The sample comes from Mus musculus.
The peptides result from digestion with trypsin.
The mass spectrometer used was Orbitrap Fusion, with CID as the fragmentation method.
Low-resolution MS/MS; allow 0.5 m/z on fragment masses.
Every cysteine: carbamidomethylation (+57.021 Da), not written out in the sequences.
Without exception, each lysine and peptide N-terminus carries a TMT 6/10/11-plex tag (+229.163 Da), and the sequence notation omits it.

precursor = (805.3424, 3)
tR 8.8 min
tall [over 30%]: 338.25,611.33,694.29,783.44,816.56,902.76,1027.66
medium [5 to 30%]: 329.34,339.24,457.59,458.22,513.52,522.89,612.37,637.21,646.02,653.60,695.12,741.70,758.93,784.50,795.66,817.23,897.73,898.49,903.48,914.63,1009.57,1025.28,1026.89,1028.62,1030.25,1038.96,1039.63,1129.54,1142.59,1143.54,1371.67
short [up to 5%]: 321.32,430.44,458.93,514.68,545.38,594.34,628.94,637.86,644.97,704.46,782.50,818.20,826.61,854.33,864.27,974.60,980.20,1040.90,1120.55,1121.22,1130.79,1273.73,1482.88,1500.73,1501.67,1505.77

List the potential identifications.
VQGREDENDDEDGDSGEYR [0.99]

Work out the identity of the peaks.
338.25 y2+, 611.33 y5+, 783.44 y7+, 898.49 y8+, 1027.66 y9+, 1142.59 y10+, 1371.67 y12+, 1500.73 y13+, 329.34 b1+, 914.63 b6+, 637.21 b9++, 694.29 b10++, 758.93 b11++, 816.56 b12++, 902.76 b14++, 974.60 b16++, 1038.96 b17++, 1120.55 b18++, 321.32 y2-NH3+, 594.34 y5-NH3+, 782.50 b5-NH3+, 612.37 y5+ isotope, 784.50 y7+ isotope, 1028.62 y9+ isotope, 1501.67 y13+ isotope

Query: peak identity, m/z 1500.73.
m/z 1500.73, ion y13+, the last 13 residues (ENDDEDGDSGEYR), charge 1+.